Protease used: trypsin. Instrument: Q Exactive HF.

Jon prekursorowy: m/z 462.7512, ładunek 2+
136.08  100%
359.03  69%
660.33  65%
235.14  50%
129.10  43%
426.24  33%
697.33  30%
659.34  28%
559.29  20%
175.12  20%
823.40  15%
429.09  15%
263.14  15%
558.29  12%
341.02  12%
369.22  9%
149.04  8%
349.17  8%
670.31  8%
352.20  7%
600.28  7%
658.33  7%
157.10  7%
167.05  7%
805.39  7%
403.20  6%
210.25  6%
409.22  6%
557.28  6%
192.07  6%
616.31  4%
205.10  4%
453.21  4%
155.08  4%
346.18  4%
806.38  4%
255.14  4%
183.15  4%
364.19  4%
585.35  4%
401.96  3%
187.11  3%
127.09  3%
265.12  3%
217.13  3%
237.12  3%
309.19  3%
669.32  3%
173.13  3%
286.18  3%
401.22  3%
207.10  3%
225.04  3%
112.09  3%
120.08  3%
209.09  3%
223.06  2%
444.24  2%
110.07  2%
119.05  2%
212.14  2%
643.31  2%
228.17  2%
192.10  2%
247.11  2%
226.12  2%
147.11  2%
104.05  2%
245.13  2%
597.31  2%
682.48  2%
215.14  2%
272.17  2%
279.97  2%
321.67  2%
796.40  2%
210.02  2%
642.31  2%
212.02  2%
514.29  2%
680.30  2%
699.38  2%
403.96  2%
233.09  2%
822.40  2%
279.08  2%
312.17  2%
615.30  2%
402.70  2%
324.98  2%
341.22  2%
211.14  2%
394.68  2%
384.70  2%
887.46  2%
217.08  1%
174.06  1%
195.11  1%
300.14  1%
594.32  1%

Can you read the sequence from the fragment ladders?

The neutral mass is 923.488 Da for the 2+ precursor at m/z 462.7512.

y series, C-terminal end first, starting from the mass of water plus a proton (19.018):
y1 175.12: +156.10 = R
y3 453.21: +278.09 = tentatively D + Y, or F + M, or M + M(+15.99), order unknown
y4 600.28: +147.07 = F
y5 697.33: +97.05 = P
y6 796.40: +99.07 = V
Last y -> MH+ (whole peptide): 128.10 = K

Putting the steps together: KVPF<278.09>R. This is not a full sequence.

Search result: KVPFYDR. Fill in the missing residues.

YD weighs 278.090, for the gap of 278.09.
Its calculated mass is 923.487 Da, and the precursor gives 923.488.

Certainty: firm, 98%
Labelled peaks: 112.09 (R-NH3 immonium), 120.08 (F immonium), 136.08 (Y immonium), 175.12 (y1), 211.14 (b2-NH3), 228.17 (b2), 349.17 (y5++), 453.21 (y3), 600.28 (y4), 680.30 (y5-NH3), 697.33 (y5), 796.40 (y6)